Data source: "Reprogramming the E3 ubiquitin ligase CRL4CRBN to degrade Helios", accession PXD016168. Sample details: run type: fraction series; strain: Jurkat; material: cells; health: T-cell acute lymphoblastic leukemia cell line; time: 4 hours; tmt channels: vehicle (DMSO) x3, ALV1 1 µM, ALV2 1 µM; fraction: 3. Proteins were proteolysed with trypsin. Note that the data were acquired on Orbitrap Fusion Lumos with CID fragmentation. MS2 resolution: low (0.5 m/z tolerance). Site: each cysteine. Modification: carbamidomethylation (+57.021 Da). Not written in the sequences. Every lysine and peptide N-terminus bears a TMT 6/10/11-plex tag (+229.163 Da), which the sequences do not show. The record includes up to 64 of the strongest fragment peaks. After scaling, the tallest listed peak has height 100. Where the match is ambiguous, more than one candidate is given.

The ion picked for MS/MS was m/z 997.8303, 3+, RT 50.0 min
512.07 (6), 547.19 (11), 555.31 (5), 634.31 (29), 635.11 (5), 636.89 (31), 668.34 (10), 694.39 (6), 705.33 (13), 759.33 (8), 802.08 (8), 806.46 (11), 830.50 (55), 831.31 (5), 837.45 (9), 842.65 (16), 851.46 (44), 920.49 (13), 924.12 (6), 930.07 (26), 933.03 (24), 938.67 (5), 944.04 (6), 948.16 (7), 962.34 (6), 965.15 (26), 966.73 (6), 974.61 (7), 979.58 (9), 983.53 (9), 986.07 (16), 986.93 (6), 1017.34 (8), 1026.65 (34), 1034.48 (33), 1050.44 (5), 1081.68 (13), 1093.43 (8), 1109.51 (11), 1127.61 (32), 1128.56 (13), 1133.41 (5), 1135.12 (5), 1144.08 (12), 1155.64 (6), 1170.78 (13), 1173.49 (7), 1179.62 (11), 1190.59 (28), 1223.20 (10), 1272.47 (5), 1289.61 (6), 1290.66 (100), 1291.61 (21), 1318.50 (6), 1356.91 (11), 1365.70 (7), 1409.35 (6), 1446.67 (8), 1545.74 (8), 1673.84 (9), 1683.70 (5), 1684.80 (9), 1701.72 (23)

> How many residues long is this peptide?
Residue count: 29.

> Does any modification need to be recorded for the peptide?
No.

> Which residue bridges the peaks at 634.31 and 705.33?
The difference is 71.02, which corresponds to alanine (A), residue mass 71.04.

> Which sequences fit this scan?
TGNISGAPVTYPSAGAQGVNNTASGNNSR - 0.99

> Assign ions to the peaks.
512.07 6 unknown
547.19 11 y5
555.31 5 unknown
634.31 29 y6
635.11 5 y6 isotope
636.89 31 unknown
668.34 10 unknown
694.39 6 b12++
705.33 13 y7
759.33 8 y16++ or b6
802.08 8 b15++
806.46 11 y8
830.50 55 b7
831.31 5 b7 isotope
837.45 9 b16++
842.65 16 y18-H2O++
851.46 44 y18++
920.49 13 y9
924.12 6 y19-H2O++
930.07 26 b18++
933.03 24 y19++
938.67 5 unknown
944.04 6 unknown
948.16 7 unknown
962.34 6 unknown
965.15 26 unknown
966.73 6 unknown
974.61 7 y20-H2O++
979.58 9 b19++
983.53 9 y20++
986.07 16 unknown
986.93 6 unknown
1017.34 8 unknown
1026.65 34 b9
1034.48 33 y10
1050.44 5 unknown
1081.68 13 y22++
1093.43 8 b21++
1109.51 11 unknown
1127.61 32 b10
1128.56 13 b10 isotope
1133.41 5 y11
1135.12 5 b22-H2O++
1144.08 12 b22++
1155.64 6 unknown
1170.78 13 b23-H2O++
1173.49 7 y12-NH3
1179.62 11 b23++
1190.59 28 y12
1223.20 10 b24++
1272.47 5 unknown
1289.61 6 unknown
1290.66 100 b11
1291.61 21 b11 isotope
1318.50 6 y13
1356.91 11 b27-H2O++
1365.70 7 b27++
1409.35 6 b28++
1446.67 8 y15
1545.74 8 b14
1673.84 9 b16
1683.70 5 y18-H2O
1684.80 9 y18-NH3
1701.72 23 y18

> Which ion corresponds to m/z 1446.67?
The ion observed at m/z 1446.67 is y15. It represents the last 15 residues (GAQGVNNTASGNNSR), charge 1+.

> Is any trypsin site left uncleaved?
It has none.

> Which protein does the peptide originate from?
ATP-dependent RNA helicase DDX42 (DDX42, Q86XP3), residues 769 to 797.